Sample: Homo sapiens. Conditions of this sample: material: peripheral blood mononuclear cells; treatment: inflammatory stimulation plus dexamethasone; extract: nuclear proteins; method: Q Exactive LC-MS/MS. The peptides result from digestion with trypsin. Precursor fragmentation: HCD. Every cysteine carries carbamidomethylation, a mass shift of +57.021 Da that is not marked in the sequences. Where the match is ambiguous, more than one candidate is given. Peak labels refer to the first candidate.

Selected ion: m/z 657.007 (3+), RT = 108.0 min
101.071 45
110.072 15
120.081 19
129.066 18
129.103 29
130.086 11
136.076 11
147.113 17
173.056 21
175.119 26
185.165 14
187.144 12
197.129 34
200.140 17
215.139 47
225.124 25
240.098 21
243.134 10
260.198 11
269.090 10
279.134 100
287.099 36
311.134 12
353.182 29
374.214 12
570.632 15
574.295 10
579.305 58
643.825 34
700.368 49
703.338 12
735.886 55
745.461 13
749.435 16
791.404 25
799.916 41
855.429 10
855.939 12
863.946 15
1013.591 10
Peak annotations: y1 +R 175.119 | y3 +QA 374.214 | y5 +AE 574.295 | y6 +E 703.338 | y10^2 579.305 | y11^2 +E 643.825 | y12^2 +L 700.368 | y13^2 +A 735.886 | y14^2 +Q 799.916 | y15^2 +Q 863.946 | b2 +EL 243.134 | y5-NH3^2 279.134 | y14-NH3^2 791.404 | y15-NH3^2 855.429 | b2-H2O 225.124 | b3-H2O 353.182 | a2 215.139 | Q immonium 101.071
Peptide: ELQQALEGQLREAEQAR, probability 99%
Calculated mass: 1968.0025 Da
Matched intensity: 62%
Protein: Differentially expressed in FDCP 6 homolog (DEF6, Q9H4E7)
Protein's organism: Homo sapiens
Precursor neutral mass: 1967.999 Da
Order not fixed by the main ion series: E1-L2, G8-R11, A13-E14, Q15-A16